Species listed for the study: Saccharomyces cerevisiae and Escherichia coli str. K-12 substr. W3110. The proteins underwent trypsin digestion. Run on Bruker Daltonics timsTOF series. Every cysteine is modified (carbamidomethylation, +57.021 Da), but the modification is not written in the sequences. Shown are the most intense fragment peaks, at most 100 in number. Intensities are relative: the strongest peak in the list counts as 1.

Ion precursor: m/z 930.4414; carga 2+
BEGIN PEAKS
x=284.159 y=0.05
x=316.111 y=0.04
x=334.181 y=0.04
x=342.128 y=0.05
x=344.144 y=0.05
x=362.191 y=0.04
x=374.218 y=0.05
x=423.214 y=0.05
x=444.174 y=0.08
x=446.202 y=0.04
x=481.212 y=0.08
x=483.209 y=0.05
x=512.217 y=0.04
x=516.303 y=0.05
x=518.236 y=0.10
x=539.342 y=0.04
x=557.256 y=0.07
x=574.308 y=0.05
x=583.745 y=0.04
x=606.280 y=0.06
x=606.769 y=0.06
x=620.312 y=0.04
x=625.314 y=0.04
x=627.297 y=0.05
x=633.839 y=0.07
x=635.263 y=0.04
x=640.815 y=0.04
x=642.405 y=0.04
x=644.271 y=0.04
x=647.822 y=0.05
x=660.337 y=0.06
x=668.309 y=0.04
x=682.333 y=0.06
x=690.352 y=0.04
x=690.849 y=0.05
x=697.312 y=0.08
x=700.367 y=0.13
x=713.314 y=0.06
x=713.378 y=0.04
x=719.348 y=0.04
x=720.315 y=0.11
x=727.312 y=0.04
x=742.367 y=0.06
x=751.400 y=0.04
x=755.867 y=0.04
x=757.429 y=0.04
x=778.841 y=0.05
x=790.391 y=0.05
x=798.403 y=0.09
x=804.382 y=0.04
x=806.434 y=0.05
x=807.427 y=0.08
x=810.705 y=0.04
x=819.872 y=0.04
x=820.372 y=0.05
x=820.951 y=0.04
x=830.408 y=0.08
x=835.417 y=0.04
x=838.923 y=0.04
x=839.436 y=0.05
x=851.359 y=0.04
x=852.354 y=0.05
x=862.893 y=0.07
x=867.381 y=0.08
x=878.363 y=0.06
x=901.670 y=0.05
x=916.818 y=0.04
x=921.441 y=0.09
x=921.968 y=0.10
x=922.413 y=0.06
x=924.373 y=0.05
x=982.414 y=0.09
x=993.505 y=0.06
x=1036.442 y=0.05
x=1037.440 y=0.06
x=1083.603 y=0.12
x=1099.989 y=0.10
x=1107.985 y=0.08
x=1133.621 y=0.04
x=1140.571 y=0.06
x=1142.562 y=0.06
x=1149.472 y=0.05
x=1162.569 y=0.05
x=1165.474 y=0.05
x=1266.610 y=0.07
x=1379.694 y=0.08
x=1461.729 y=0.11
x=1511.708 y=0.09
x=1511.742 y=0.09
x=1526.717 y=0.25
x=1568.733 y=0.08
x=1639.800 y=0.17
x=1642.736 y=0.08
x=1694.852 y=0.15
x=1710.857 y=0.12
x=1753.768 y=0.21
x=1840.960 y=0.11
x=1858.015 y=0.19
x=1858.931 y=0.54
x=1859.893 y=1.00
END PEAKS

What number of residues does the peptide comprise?
Residue count: 16.

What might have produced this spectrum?
1. IGEQEYFDKGVLM(+15.99)IAM (very high)

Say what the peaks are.
m/z 1859.893: parent
m/z 1526.717: b13
m/z 1639.800: b14
m/z 1710.857: b15
m/z 720.315: b6
m/z 921.441: parent-18^2
m/z 982.414: b8
m/z 1379.694: b12
m/z 481.212: y4
m/z 867.381: b7
m/z 1266.610: b11
m/z 557.256: b5
m/z 993.505: y9
m/z 1140.571: y10
m/z 690.849: b12^2+i
m/z 690.352: b12^2
m/z 334.181: y3